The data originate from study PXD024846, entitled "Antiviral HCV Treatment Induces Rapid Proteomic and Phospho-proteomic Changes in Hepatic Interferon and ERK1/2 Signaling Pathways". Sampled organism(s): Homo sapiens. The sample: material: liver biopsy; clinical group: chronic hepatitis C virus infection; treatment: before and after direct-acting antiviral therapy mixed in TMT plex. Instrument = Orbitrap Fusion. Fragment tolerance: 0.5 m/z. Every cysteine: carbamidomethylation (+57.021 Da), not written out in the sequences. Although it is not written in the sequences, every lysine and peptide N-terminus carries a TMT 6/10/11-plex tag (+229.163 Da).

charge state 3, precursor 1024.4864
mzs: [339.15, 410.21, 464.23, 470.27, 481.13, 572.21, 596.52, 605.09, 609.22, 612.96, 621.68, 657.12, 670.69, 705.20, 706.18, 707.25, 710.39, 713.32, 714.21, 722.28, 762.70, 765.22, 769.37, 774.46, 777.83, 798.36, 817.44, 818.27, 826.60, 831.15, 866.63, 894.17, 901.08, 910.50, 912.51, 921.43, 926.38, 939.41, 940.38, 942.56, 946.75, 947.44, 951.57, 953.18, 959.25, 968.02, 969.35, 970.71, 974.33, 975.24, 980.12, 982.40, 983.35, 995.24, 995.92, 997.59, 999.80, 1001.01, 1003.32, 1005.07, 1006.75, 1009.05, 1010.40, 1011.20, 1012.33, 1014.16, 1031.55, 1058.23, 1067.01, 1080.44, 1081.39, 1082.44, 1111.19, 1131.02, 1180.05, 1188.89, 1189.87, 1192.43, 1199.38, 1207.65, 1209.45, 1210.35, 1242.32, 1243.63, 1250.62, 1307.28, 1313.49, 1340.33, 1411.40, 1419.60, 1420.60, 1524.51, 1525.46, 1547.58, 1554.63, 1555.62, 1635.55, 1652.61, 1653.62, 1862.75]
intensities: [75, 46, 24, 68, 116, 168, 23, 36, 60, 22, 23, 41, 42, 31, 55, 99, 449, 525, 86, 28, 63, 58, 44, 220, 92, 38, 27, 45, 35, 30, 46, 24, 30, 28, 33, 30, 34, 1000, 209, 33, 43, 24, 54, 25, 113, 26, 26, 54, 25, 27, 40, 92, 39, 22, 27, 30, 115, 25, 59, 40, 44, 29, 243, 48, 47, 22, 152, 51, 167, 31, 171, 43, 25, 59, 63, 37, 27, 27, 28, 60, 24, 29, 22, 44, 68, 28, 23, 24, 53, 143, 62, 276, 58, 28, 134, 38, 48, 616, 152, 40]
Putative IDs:
1. NLDPENGS[Phospho]GM[Oxidation]ALQPLQAAPEPGAQGQR (prob. 99%)
Modified residues: phosphorylation on S8 and oxidation on M10 | Elemental formula: C122[13C]4H205N37[15N]O47PS | Calculated monoisotopic mass: 3070.4382 Da | Intensity explained: 68% | Backbone bonds with an ion: 12 of 26 | Measured neutral mass: 3070.437 Da
Peak assignments: 713.32 is y7; 939.41 is y9; 1010.40 is y10; 1081.39 is y11; 1209.45 is y12; 1419.60 is y14; 710.39 is y14^2; 774.46 is y15^2; 1080.44 is y21^2; 1250.62 is y24^2; 572.21 is b3; 798.36 is b5; 912.51 is b6; 969.35 is b7; 1411.40 is b11; 1524.51 is b12; 1652.61 is b13; 1862.75 is b15; 995.92 is b16^2; 1067.01 is b18^2; 921.43 is y9-H2O; 1192.43 is y12-NH3; 1313.49 is b11-H3PO4; 1554.63 is b13-H3PO4; 1635.55 is b13-NH3; 777.83 is b13-H3PO4^2; 982.40 is b17-H3PO4^2; 1131.02 is b20-H3PO4^2; 1243.63 is b23-H3PO4^2; 1031.55 is b17^2 or y21-H3PO4^2; 714.21 is y7 M+1; 940.38 is y9 M+1; 1082.44 is y11 M+1; 1420.60 is y14 M+1; 1525.46 is b12 M+1; 1555.62 is b13-H3PO4 M+1; 1653.62 is b13 M+1